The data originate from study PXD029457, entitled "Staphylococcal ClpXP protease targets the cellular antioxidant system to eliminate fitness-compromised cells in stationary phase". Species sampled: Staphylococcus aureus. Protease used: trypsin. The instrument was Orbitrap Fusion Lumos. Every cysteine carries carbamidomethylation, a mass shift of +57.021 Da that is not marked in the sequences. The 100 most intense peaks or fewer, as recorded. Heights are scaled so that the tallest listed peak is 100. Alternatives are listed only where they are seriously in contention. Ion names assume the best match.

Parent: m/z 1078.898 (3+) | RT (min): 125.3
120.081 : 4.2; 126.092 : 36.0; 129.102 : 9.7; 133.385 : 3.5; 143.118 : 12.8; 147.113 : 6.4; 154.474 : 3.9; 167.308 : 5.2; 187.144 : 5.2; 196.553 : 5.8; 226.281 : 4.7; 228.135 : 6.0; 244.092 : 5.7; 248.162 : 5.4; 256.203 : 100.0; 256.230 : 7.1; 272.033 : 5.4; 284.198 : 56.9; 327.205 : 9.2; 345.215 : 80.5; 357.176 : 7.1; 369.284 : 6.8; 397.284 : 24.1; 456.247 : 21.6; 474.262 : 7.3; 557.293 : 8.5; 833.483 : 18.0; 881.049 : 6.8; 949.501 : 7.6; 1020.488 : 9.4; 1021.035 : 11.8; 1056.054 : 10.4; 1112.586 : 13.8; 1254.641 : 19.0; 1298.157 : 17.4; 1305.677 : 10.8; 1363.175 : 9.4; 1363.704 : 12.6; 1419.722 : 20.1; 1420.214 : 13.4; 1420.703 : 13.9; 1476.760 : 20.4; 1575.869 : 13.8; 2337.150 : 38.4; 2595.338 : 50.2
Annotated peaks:
y1 147.113
y2 248.162
y3 345.215
y4 474.262
y7 833.483
y13 1575.869
y22++ 1254.641
y23 2595.338
y23++ 1298.157
y25++ 1419.722
b2 284.198
b3 397.284
y1-H2O 129.102
y3-H2O 327.205
y4-H2O 456.247
a1 143.118
a2 256.203
a3 369.284
IN internal 228.135
NE internal 244.092
Imm-F 120.081
y25++ iso1 1420.214
First choice: [Acetyl]-KLINESGIDLASNFDNRPFIDVFLEPTK
Reliability: 70%
Also possible: K[Acetyl]LINESGIDLASNFDNRPFIDVFLEPTK (prob. 20%)